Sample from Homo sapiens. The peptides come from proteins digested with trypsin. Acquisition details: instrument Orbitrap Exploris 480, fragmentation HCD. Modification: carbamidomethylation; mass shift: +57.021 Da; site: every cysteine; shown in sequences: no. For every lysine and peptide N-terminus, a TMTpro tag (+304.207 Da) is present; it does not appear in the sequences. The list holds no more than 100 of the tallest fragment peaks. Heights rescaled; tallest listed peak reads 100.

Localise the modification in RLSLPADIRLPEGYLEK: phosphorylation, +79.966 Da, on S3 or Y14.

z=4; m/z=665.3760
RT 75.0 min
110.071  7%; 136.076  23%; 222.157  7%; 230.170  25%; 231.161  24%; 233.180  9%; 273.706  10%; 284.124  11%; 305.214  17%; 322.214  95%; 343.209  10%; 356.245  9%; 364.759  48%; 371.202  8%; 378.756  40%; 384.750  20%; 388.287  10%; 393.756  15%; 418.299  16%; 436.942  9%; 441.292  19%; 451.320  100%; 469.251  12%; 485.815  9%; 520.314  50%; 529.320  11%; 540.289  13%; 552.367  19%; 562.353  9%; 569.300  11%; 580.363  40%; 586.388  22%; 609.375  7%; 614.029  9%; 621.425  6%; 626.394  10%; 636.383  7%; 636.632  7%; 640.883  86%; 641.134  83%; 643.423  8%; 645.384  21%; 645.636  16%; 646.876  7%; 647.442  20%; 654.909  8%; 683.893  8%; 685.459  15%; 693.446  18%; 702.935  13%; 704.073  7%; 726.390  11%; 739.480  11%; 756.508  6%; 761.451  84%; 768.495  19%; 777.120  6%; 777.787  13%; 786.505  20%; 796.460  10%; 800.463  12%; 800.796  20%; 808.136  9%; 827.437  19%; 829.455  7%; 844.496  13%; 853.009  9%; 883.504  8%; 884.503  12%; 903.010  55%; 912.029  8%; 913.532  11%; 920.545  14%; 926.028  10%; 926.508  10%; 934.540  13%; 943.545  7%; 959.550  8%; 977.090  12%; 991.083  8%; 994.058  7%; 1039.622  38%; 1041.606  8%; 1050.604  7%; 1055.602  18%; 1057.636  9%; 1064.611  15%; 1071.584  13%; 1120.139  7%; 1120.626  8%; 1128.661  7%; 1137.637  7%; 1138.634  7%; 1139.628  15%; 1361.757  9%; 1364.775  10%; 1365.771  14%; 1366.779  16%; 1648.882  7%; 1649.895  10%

S3 is the modified position, so the peptide reads RLS(ph)LPADIRLPEGYLEK. y10++ at 761.451, y13++ at 903.010 and y7 at 1139.628 can be explained by S3 but not by Y14.

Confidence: 99%
Ion assignments: y1 451.32, y2 580.36, y3 693.45, y5 913.53, y7 1139.63, y10++ 761.45, y13++ 903.01, y14++ 959.55, b1++ 231.16, b3++ 371.20, b7++ 569.30, y2-H2O 562.35, y15-H3PO4++ 994.06, y16-H3PO4++ 1050.60, b3-H3PO4 643.42, b3-H3PO4++ 322.21, b4-H3PO4 756.51, b4-H3PO4++ 378.76, b7-H3PO4 1039.62, b7-H3PO4++ 520.31, b9-H3PO4++ 654.91, b13-H3PO4++ 853.01, b14-H3PO4++ 934.54, b15-H3PO4++ 991.08, b16-H3PO4++ 1055.60, p-H3PO4++++ 640.88, int. PAD 284.12, imm. Y 136.08, whole tag 305.21, p-H3PO4++++ M+1 641.13